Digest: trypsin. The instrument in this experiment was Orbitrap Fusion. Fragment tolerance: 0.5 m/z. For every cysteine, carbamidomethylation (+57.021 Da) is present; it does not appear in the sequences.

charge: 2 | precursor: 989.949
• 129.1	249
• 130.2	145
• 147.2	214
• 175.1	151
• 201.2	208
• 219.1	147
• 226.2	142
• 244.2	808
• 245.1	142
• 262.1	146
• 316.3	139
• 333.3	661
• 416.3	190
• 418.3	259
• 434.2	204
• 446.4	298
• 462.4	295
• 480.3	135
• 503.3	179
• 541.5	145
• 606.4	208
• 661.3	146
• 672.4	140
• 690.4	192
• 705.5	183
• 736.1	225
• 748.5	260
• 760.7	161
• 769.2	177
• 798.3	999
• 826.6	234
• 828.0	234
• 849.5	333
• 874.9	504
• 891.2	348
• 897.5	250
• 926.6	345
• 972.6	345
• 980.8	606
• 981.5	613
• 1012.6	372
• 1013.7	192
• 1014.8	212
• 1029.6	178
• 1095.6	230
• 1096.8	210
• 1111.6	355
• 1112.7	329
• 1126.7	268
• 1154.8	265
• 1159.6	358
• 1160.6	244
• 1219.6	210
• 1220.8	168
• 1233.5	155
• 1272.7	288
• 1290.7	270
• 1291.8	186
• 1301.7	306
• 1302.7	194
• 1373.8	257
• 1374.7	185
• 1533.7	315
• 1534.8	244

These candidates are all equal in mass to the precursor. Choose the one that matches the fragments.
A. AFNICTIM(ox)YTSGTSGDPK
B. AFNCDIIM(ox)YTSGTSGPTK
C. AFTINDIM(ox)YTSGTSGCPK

It's A: AFNICTIM(ox)YTSGTSGDPK. b and y ion matches: 16 for A, 5 for B and 3 for C.

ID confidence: 99%
Fragment annotation: 147.2 y1, 244.2 y2, 416.3 y4, 503.3 y5, 661.3 y7, 748.5 y8, 849.5 y9, 1012.6 y10, 1159.6 y11, 1272.7 y12, 1373.8 y13, 1533.7 y14, 219.1 b2, 333.3 b3, 446.4 b4, 606.4 b5, 129.1 y1-H2O, 201.2 b2-H2O, 316.3 b3-NH3, 690.4 b6-NH3, 1301.7 b11-NH3, 418.3 a4, 1290.7 a11, 980.8 precursor-H2O^2+, 1013.7 y10 iso1, 1160.6 y11 iso1, 1302.7 b11-NH3 iso1, 1374.7 y13 iso1, 1534.8 y14 iso1